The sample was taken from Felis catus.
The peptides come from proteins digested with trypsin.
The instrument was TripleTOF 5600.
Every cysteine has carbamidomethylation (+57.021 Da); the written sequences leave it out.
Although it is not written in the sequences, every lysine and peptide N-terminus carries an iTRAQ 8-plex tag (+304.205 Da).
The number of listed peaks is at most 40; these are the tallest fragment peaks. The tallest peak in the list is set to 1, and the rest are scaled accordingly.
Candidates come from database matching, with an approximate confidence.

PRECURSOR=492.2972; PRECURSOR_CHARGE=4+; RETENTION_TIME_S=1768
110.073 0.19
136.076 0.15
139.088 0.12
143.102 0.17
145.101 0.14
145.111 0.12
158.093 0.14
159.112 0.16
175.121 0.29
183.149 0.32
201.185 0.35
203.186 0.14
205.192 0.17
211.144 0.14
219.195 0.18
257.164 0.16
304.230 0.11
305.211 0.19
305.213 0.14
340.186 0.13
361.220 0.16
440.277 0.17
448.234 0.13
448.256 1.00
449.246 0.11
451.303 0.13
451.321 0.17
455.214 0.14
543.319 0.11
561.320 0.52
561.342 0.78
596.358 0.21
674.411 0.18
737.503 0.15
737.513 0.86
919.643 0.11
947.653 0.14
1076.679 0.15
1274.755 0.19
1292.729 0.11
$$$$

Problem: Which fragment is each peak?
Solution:
ion	m/z
y(1)	175.121
y(3)	361.220
y(4)	448.256
y(5)	561.342
y(6)	674.411
b(1)	737.513
b(3)	947.653
b(4)	1076.679
b(5)^2+	596.358
y(1)-17	158.093
y(2)-17	257.164
y(5)-18	543.319
b(6)-18	1274.755
a(3)	919.643
internal-PI-28	183.149
internal-PI	211.144
internal-PIE	340.186
internal-PIED	455.214
cleaved tag	305.213

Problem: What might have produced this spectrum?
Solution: {"KPIEDTLLSSVR": "99%"}

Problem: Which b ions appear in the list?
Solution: b1, b3, b4 and b5.

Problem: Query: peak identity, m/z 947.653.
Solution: The ion at m/z 947.653 is b(3), corresponding to the first 3 residues (KPI), charge 1+.